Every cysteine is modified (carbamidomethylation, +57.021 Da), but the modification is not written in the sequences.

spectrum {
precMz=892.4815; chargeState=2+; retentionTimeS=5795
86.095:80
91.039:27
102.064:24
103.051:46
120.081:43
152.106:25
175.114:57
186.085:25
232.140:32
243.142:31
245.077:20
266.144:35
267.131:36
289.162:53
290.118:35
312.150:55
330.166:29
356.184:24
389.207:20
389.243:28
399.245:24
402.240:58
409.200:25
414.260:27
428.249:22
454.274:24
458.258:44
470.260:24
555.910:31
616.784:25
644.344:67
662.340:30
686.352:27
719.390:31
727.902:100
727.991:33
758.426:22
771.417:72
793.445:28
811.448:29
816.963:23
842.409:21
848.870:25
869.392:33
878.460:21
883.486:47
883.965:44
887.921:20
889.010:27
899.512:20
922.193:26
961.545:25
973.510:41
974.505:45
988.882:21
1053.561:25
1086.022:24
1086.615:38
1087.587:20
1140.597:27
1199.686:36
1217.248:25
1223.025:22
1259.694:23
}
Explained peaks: 232.140 = y2 +GR; 289.162 = y3 +G; 402.240 = y4 +I; 644.344 = y6 +NQ; 973.510 = y9 +SEL; 1199.686 = y11 +LL; 727.902 = y14++ +PAS; 771.417 = y15++ +S; 330.166 = b3 +ELS; 811.448 = b8; 1140.597 = b11 +SEL; 719.390 = y14-NH3++; 312.150 = b3-H2O; 793.445 = b8-H2O; 883.486 = prec-H2O++; 883.965 = prec-NH3++; 86.095 = imm L/I; 974.505 = y9 isotope
Likeliest peptide: ELSPASLLSELNQIGGR (99%)
PTMs: none; Monoisotopic mass: 1782.9476 Da; Intensity explained: 41%; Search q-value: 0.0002; From protein: argininosuccinate synthase (L484_002180, W9S1K2); Observed mass: 1782.948 Da; Residues the ladder does not order: E1-L2, P4-S6, S9-L11, N12-Q13, G16-R17

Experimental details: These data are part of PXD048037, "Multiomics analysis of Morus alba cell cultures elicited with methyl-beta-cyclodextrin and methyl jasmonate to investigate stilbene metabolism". Species of origin: Morus alba. Sample conditions: material: suspension culture cells; extract: total protein, phenol extraction, tryptic digest. The protease here was trypsin. The instrument was 6550 iFunnel Q-TOF LC/MS, and the fragmentation method was CID.